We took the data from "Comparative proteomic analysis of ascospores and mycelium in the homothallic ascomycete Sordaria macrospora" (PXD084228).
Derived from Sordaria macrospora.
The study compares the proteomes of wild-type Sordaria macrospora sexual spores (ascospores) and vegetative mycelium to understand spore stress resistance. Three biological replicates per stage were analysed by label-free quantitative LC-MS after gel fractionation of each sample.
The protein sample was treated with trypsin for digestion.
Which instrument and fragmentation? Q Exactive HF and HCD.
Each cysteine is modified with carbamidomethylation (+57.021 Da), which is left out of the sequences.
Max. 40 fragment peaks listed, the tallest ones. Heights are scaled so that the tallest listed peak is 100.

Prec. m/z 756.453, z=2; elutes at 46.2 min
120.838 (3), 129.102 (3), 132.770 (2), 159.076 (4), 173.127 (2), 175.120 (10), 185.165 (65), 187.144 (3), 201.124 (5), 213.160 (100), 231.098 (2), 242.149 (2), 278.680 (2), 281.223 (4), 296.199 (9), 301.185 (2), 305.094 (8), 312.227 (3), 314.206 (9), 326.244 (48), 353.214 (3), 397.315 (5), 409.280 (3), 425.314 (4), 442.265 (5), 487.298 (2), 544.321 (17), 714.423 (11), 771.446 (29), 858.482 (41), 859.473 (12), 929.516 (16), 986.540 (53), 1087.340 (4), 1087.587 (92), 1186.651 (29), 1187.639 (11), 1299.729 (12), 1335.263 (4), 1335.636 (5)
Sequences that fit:
  LVLVTGASGGIGAAVAR | 99%
Mods: none; Calculated monoisotopic mass: 1510.8831 Da; Matched intensity: 88%; Precursor neutral mass: 1510.891 Da; Residues whose order the peaks leave open: L1-V2, G10-I11, A13-A16
Explained peaks:
y1 +R	175.120
y5	487.298
y6 +G	544.321
y8 +GI	714.423
y9 +G	771.446
y10 +S	858.482
y11 +A	929.516
y12 +G	986.540
y13 +T	1087.587
y14 +V	1186.651
y15 +L	1299.729
b2 +LV	213.160
b3 +L	326.244
b4 +V	425.314
a2	185.165
a4	397.315
internal-TG	159.076
internal-VT-CO	173.127
internal-VT	201.124
internal-IGA	242.149
internal-LVT-H2O	296.199
internal-VLV	312.227
internal-LVT	314.206